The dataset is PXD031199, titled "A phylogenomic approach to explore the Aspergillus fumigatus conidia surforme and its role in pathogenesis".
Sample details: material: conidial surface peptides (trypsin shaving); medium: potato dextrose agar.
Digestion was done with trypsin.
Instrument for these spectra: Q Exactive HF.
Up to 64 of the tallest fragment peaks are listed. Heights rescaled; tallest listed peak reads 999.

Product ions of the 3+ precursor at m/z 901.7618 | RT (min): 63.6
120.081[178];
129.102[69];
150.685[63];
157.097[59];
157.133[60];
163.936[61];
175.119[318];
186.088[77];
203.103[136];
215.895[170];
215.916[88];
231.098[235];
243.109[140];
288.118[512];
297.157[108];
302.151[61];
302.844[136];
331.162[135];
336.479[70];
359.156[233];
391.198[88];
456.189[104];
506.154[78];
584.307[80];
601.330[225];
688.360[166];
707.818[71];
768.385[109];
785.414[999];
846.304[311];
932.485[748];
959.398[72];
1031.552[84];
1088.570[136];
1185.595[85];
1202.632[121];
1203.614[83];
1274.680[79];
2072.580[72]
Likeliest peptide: TEGAPGWDM[Oxidation]QDLLANGVFPSPLTDR
P(correct): 95%
PTMs: oxidation on M9
Monoisotopic mass: 2702.2646 Da
Error: -0.4 ppm
Explained intensity: 75%
Cleavages seen: 11 of 24
Peaks accounted for:
mz,ion
175.119,y1 +R
391.198,y3 +TD
601.330,y5 +PL
688.360,y6 +S
785.414,y7 +P
932.485,y8 +F
1031.552,y9 +V
1088.570,y10 +G
231.098,b2 +TE
288.118,b3 +G
359.156,b4 +A
584.307,y5-NH3
768.385,y7-NH3
1185.595,y11-NH3
203.103,a2
331.162,a4
129.102,int. GV-CO
157.097,int. GV
186.088,int. AN
243.109,int. ANG
456.189,int. PGWD
506.154,int. DM[Oxidation]QD
120.081,imm(F)